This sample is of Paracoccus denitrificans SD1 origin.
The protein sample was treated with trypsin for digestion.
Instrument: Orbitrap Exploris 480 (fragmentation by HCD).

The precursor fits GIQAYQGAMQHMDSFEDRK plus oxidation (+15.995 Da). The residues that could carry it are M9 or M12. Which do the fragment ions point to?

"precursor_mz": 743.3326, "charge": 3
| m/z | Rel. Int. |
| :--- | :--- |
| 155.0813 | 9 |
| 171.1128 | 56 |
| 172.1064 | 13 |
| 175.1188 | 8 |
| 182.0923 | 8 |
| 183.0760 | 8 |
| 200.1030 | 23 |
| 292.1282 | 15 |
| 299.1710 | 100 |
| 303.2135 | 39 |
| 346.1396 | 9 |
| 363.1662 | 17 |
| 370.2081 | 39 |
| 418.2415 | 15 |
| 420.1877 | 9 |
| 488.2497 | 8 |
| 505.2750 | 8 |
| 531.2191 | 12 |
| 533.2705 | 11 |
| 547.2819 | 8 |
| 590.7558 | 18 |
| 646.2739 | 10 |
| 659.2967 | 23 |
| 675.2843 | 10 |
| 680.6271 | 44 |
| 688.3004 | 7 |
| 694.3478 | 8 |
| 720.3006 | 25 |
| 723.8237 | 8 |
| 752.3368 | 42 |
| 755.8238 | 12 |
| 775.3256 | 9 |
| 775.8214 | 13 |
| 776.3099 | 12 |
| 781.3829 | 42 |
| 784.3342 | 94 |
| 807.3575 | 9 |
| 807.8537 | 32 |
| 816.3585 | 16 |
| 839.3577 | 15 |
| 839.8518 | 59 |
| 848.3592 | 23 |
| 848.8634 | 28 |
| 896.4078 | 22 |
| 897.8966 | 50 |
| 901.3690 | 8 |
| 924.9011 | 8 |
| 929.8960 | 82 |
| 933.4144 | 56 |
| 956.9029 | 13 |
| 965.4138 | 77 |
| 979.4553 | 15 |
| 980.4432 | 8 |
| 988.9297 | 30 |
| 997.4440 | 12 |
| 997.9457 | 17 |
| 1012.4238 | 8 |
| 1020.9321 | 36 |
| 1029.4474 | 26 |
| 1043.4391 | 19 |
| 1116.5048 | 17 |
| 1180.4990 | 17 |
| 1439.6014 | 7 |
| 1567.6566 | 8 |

The assignment to M12 agrees with y9 2+ at 590.7558, y8 at 1043.4391 and y9 at 1180.4990, while the assignment to M9 does not. It is on M12, making the peptide GIQAYQGAMQHM[Oxidation]DSFEDRK.

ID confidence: secure, 99%
Assigned peaks: 299.1710 (b3), 784.3342 (y13 2+), 929.8960 (y15 2+), 965.4138 (y16 2+), 839.8518 (y14-NH3 2+), 171.1128 (b2), 933.4144 (y16-CH4SO 2+), 897.8966 (y15-CH4SO 2+), 781.3829 (y6), 752.3368 (y13-CH4SO 2+), 370.2081 (b4), 303.2135 (y2), 1020.9321 (y17-NH3 2+), 848.8634 (y14 2+ 13C), 1029.4474 (y17 2+), 720.3006 (y11 2+), 848.3592 (y14 2+), 200.1030 (int(QA)), 896.4078 (y7), 1043.4391 (y8), 590.7558 (y9 2+), 1180.4990 (y9), 363.1662 (int(QAY)), 997.9457 (y17-CH4SO 2+ 13C), 1116.5048 (y9-CH4SO), 816.3585 (y14-CH4SO 2+), 292.1282 (int(YQ)), 839.3577 (y14-H2O 2+), 418.2415 (y3), 956.9029 (y16-NH3 2+), 172.1064 (int(QA-CO)), 775.8214 (y13-NH3 2+), 997.4440 (y17-CH4SO 2+), 755.8238 (y12 2+), 533.2705 (b5), 646.2739 (y10-NH3 2+), 775.3256 (y13-H2O 2+), 420.1877 (int(AYQG)), 694.3478 (y5), 547.2819 (y4), 505.2750 (a5), 723.8237 (y12-CH4SO 2+), 1567.6566 (y13), 1439.6014 (y11)